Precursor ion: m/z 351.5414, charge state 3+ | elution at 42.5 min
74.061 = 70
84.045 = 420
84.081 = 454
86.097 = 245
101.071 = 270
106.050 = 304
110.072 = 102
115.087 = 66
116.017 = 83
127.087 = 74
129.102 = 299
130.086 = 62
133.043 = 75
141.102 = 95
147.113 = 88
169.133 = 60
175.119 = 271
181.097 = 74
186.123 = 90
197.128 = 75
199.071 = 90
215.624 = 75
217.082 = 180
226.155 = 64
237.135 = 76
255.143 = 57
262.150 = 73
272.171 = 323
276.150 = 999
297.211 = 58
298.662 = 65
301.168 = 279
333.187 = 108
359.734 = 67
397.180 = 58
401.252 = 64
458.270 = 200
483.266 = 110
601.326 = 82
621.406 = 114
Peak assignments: {"y1 +S": 106.05, "b2 +KP": 226.16, "b6": 621.41, "b7++ +P": 359.73, "y2-NH3": 217.08, "b8-H2O++": 401.25, "Imm-T": 74.06, "Imm-Q-NH3": 84.05, "Imm-K-NH3": 84.08, "Imm-Q": 101.07}
Likeliest peptide: KPKPVAPTQS
Chance of being right: 0.90
Molecular formula: C47H81N13O14
Monoisotopic mass: 1051.6026 Da
Precursor error: -0.2 ppm
Observed mass: 1051.602 Da

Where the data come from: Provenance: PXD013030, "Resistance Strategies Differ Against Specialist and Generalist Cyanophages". Experimental condition: organism: Synechococcus; treatment: cyanophage infection. Proteins were cut into peptides with trypsin. Setup: Q Exactive, HCD.